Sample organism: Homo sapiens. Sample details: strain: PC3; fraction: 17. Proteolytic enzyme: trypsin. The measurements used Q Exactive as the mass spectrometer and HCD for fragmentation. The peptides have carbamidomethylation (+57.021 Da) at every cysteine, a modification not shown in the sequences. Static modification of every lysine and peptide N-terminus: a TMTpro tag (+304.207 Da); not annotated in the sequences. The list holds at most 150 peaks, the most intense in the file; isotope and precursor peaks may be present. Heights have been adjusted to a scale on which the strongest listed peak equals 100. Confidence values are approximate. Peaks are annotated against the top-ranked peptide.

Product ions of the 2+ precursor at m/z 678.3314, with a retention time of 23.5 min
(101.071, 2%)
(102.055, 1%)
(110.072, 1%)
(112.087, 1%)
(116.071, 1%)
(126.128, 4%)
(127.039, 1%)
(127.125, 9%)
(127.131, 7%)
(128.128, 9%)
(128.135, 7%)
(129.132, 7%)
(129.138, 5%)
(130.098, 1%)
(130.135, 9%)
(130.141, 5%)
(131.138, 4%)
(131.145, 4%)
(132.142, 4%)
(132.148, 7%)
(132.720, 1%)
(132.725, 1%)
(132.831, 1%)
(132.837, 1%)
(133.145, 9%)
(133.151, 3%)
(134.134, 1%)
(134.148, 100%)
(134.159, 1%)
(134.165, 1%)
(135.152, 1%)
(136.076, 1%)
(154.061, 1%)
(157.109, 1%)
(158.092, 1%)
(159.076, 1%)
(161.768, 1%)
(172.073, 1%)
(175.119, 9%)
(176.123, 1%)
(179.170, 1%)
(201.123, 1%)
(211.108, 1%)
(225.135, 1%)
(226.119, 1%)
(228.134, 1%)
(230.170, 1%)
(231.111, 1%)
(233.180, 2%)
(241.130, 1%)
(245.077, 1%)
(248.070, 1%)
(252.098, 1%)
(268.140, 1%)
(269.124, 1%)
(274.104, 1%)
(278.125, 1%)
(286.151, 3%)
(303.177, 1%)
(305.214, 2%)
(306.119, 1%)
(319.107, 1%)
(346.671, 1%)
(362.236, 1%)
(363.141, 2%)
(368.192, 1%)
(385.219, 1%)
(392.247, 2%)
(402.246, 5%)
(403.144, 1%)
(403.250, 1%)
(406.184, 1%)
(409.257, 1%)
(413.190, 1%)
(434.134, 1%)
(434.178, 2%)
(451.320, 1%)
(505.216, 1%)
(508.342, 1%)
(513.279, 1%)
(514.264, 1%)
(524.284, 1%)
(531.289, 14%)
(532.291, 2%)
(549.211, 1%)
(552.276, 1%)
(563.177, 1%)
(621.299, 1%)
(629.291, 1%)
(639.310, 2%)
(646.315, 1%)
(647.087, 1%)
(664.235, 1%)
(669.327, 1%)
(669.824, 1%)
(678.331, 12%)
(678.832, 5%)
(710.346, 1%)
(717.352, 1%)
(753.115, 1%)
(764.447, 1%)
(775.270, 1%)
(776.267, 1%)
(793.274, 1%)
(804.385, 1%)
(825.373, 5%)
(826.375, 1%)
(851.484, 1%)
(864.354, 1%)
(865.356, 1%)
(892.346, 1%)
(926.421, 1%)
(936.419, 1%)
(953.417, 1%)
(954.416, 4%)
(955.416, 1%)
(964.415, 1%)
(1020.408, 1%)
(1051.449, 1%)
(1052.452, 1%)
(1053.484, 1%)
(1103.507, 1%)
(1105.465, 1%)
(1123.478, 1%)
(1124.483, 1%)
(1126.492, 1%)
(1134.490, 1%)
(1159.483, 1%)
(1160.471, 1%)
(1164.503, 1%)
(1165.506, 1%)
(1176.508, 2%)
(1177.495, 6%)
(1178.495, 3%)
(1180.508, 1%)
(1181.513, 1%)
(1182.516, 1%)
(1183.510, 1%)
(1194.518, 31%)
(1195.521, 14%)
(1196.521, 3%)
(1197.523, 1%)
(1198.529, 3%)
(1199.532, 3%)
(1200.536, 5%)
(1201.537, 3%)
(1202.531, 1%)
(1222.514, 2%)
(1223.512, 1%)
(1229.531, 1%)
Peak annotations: 175.119 (y1 +R), 303.177 (y2 +Q), 402.246 (y3 +V), 531.289 (y4 +E), 646.315 (y5 +D), 717.352 (y6 +A), 804.385 (y7 +S), 964.415 (y8 +C), 392.247 (b1 +S), 552.276 (b2 +C), 639.310 (b3 +S), 710.346 (b4 +A), 825.373 (b5 +D), 954.416 (b6 +E), 1053.484 (b7 +V), 157.109 (y1-H2O), 158.092 (y1-NH3), 286.151 (y2-NH3), 385.219 (y3-NH3), 513.279 (y4-H2O), 514.264 (y4-NH3), 629.291 (y5-NH3), 621.299 (b3-H2O), 524.284 (a2), 926.421 (a6), 669.327 (precursor-H2O++), 678.331 (precursor++), 274.104 (internal SAD), 319.107 (internal CSA), 403.144 (internal SADE), 434.134 (internal CSAD), 101.071 (immonium Q), 102.055 (immonium E), 112.087 (immonium R-NH3), 305.214 (intact tag), 126.128 (reporter), 127.125 (reporter), 127.131 (reporter), 128.128 (reporter), 128.135 (reporter), 129.132 (reporter), 129.138 (reporter), 130.135 (reporter), 130.141 (reporter), 131.138 (reporter), 131.145 (reporter), 132.142 (reporter), 132.148 (reporter), 133.145 (reporter), 133.151 (reporter), 134.148 (reporter), 134.159 (reporter), 135.152 (reporter), 176.123 (y1 isotope), 403.250 (y3 isotope), 532.291 (y4 isotope), 669.824 (precursor-H2O++ isotope), 678.832 (precursor++ isotope), 826.375 (b5 isotope), 955.416 (b6 isotope)
Top candidate: SCSADEVQR
How sure: 0.99
Formula: C47[13C]7H91N15[15N]2O21S
Monoisotopic mass: 1354.6472 Da
Error: +0.8 ppm
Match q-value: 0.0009
Protein match: Heterogeneous nuclear ribonucleoprotein H (HNRNPH1, P31943)
Residues: 21-29
Taxon: Homo sapiens
Precursor neutral mass: 1354.648 Da